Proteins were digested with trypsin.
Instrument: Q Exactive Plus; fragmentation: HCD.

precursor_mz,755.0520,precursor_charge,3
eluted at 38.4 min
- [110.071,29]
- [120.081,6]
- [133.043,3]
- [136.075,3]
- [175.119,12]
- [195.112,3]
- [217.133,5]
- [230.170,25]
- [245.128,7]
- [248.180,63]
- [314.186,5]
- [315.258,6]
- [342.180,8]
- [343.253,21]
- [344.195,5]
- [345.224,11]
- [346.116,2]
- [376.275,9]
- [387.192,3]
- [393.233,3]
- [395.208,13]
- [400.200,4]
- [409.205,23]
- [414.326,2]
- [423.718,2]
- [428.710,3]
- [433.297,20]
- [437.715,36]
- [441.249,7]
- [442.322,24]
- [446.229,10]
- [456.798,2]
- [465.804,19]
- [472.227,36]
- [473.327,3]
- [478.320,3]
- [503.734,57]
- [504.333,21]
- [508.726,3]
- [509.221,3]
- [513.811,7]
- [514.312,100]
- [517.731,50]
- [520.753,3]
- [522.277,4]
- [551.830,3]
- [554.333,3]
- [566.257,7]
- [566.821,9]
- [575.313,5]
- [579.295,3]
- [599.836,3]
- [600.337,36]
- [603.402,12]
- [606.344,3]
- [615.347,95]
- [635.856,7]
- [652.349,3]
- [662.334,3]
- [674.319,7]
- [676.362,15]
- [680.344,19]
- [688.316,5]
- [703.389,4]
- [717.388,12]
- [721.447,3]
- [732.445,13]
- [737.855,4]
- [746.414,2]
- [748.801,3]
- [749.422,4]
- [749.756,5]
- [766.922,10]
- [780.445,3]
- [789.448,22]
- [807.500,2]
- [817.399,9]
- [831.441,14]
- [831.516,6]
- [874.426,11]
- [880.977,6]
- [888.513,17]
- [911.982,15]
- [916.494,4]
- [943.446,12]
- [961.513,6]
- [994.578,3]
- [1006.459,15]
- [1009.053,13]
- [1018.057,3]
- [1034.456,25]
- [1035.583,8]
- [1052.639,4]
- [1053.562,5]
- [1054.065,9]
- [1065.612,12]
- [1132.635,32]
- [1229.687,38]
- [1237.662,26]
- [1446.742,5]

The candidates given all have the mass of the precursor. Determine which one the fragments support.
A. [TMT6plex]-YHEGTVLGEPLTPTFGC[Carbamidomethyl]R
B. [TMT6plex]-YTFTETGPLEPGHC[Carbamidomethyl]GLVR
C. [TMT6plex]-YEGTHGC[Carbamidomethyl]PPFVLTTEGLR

Option C. b and y ions that find a matching peak: 5 for A, 2 for B and 25 for C.

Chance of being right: 99%
Annotated peaks:
  110.07 imm(H)
  120.08 imm(F)
  133.04 imm(C(cam))
  136.08 imm(Y)
  175.12 y1
  230.17 cleaved tag
  342.18 internal PPF
  344.20 internal PFV
  345.22 y3
  393.23 b1
  400.20 b5-H2O 2+
  409.21 b5 2+
  428.71 b6-H2O 2+
  437.72 b6 2+
  441.25 internal PPFV
  508.73 b7-H2O 2+
  517.73 b7 2+
  522.28 b2
  554.33 internal PPFVL
  566.26 b8 2+
  566.82 y10 2+
  575.31 y5
  579.30 b3
  606.34 y11-H2O 2+
  615.35 y11 2+
  652.35 a4
  662.33 b4-H2O
  676.36 y6
  680.34 b4
  688.32 b10 2+
  737.86 b11 2+
  789.45 y7
  817.40 b5
  874.43 b6
  888.51 y8
  1006.46 a7
  1034.46 b7
  1035.58 y9
  1132.64 y10
  1229.69 y11
  1446.74 y13